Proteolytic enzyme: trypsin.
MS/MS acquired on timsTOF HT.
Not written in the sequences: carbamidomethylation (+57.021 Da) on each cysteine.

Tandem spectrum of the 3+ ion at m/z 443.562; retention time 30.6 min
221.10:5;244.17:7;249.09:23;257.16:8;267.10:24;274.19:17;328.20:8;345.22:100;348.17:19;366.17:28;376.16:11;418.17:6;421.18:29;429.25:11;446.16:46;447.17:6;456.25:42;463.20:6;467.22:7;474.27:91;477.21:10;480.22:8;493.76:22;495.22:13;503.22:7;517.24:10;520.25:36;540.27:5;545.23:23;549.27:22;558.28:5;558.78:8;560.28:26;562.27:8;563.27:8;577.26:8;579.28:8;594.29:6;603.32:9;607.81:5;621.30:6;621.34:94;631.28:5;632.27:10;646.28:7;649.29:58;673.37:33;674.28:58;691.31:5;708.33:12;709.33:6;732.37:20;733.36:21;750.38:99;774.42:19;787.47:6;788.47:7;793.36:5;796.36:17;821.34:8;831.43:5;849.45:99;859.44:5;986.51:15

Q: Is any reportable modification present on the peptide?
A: No reportable modification.

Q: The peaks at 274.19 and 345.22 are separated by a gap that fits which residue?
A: The interval measures 71.03 and matches alanine (A), residue mass 71.04.

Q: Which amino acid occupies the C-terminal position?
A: Arginine, R.

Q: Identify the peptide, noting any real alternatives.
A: NVEHVEFEAVR, probability 0.99

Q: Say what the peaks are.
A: [(274.19, "y2"), (345.22, "y3"), (474.27, "y4"), (621.34, "y5"), (750.38, "y6"), (849.45, "y7"), (986.51, "y8"), (493.76, "y8(2+)"), (558.28, "y9(2+)"), (607.81, "y10(2+)"), (480.22, "b4"), (579.28, "b5"), (708.33, "b6"), (257.16, "y2-NH3"), (328.20, "y3-NH3"), (456.25, "y4-H2O"), (603.32, "y5-H2O"), (732.37, "y6-H2O"), (733.36, "y6-NH3"), (831.43, "y7-H2O"), (549.27, "y9-H2O(2+)"), (463.20, "b4-NH3"), (562.27, "b5-NH3"), (691.31, "b6-NH3"), (348.17, "int VEH-H2O"), (366.17, "int VEH"), (495.22, "int EHVE")]

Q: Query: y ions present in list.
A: y2, y3, y4, y5, y6, y7, y8, y9 and y10.

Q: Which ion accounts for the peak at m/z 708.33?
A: For m/z 708.33, the assignment is b6: the first 6 residues (NVEHVE), charge 1+.

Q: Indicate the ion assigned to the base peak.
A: Peak at m/z 345.22, assigned y3: the last 3 residues (AVR), charge 1+.

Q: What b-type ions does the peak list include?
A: b4, b5 and b6.